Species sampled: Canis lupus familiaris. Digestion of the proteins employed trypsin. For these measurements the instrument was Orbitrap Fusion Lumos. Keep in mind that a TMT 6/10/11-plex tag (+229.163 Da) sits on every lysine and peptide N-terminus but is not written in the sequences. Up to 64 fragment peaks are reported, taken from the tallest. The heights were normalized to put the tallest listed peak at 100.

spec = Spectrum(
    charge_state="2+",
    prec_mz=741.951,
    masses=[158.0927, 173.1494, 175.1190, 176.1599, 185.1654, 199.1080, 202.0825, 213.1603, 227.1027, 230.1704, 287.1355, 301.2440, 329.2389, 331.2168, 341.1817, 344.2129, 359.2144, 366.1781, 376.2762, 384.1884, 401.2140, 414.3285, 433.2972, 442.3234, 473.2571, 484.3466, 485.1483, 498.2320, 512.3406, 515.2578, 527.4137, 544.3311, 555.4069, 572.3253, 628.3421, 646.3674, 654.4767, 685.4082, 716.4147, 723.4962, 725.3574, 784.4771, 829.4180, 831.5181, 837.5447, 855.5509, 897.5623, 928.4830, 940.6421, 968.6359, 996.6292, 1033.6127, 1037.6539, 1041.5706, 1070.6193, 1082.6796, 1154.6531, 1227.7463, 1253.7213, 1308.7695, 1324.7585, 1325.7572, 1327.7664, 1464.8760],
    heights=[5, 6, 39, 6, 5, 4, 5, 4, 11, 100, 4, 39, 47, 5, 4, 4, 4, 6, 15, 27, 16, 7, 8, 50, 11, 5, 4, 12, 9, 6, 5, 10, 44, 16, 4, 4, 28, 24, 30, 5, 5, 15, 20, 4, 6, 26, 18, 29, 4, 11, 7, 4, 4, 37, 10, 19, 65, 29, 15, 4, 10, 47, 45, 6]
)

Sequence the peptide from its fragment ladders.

The precursor ion at m/z 741.951 carries charge 2+, so its neutral mass is 1481.887 Da.

In the y series, reading runs from the C-terminus and begins at water plus a proton (19.018):
y1 175.1190: +156.1012 = R
y3 401.2140: +226.0950 = maybe E + P; order not shown
y4 515.2578: +114.0438 = N
y5 628.3421: +113.0843 = L/I
y7 829.4180: +201.0759 = maybe N + S; order not shown
y8 928.4830: +99.0650 = V
y9 1041.5706: +113.0876 = L/I
y10 1154.6531: +113.0825 = L/I
From the last y ion to the intact peptide (MH+): 328.24 = V with the terminal +229.16

b series from the N-terminal end, starting value H+ (1.007):
b1 329.2389: +328.2316 = V with the terminal +229.16
b2 442.3234: +113.0845 = L/I
b3 555.4069: +113.0835 = L/I
b4 654.4767: +99.0698 = V
b6 855.5509: +201.0742 = maybe N + S; order not shown
b7 968.6359: +113.0850 = L/I
b8 1082.6796: +114.0437 = N
b10 1308.7695: +226.0899 = maybe E + P; order not shown
Whole peptide (MH+, less water) minus the last b ion: 156.11 = R

These steps get as far as VLLV[201.0742]LN[226.0899]R, leaving the gaps open. L stands for leucine or isoleucine, which have the same mass.

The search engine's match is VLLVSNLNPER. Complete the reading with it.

201.0742 Da is SN, whose residues add up to 201.075.
226.0899 Da is PE, whose residues add up to 226.095.
The peptide's calculated mass is 1481.877 Da.

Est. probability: 0.90
Explained peaks: y1+ (175.1190) | y3+ (401.2140) | y4+ (515.2578) | y5+ (628.3421) | y7+ (829.4180) | y8+ (928.4830) | y9+ (1041.5706) | y10+ (1154.6531) | b1+ (329.2389) | b2+ (442.3234) | b3+ (555.4069) | b4+ (654.4767) | b6+ (855.5509) | b7+ (968.6359) | b8+ (1082.6796) | b10+ (1308.7695) | y1-NH3+ (158.0927) | y2-NH3+ (287.1355) | y3-NH3+ (384.1884) | y4-NH3+ (498.2320) | y6-NH3+ (725.3574) | b5-H2O+ (723.4962) | b6-H2O+ (837.5447) | a1+ (301.2440) | a2+ (414.3285) | a3+ (527.4137) | a7+ (940.6421) | int(LV-CO) (185.1654) | int(PE-CO) (199.1080) | int(SN) (202.0825) | int(LV) (213.1603) | int(PE) (227.1027) | cleaved tag (230.1704)